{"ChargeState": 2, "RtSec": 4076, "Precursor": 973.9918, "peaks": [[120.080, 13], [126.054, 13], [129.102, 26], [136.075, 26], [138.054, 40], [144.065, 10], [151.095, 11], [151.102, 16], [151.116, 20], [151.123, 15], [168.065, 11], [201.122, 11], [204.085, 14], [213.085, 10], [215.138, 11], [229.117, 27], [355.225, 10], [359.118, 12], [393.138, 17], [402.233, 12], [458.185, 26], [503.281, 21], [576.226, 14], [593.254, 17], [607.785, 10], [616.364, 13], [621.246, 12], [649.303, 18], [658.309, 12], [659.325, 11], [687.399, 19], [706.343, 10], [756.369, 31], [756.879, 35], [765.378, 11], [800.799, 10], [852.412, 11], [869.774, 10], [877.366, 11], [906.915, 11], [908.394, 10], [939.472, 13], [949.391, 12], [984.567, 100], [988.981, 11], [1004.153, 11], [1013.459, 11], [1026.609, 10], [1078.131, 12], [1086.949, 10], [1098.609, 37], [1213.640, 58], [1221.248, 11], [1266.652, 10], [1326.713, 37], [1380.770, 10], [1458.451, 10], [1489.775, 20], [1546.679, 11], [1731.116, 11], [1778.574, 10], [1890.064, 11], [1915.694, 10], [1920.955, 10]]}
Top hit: VENDYIDNPSLALTTGPK
Reliability: high, 99%
Modifications: none; Formula: C85H135N21O31; Explained intensity: 45%; Bonds covered: 10 of 17; Protein match: Protein sprouty homolog 4 (SPRY4, Q9C004); Position in protein: 48-65; Organism: Homo sapiens; Precursor neutral mass: 1945.969 Da; Order not shown by the fragments: V1-E2, N3-D4, P9-L11, T15-K18
Interpreted peaks: 129.102 y1-H2O, 136.075 Y immonium, 201.122 a2, 229.117 b2, 359.118 int. END, 393.138 int. NDY, 402.233 y4, 458.185 b4, 503.281 y5, 593.254 a5, 616.364 y6, 621.246 b5, 687.399 y7, 984.567 y10, 1098.609 y11, 1213.640 y12, 1326.713 y13, 1489.775 y14

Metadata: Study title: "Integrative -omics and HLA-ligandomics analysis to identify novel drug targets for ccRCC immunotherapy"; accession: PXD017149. The biological material was derived from Homo sapiens. Experimental condition: material: tumor tissue; clinical group: clear cell renal cell carcinoma; extract: HLA class II peptides (Tü39 and L243 immunoprecipitation). The samples were not digested with a protease. Spectra were recorded on LTQ Orbitrap using HCD fragmentation.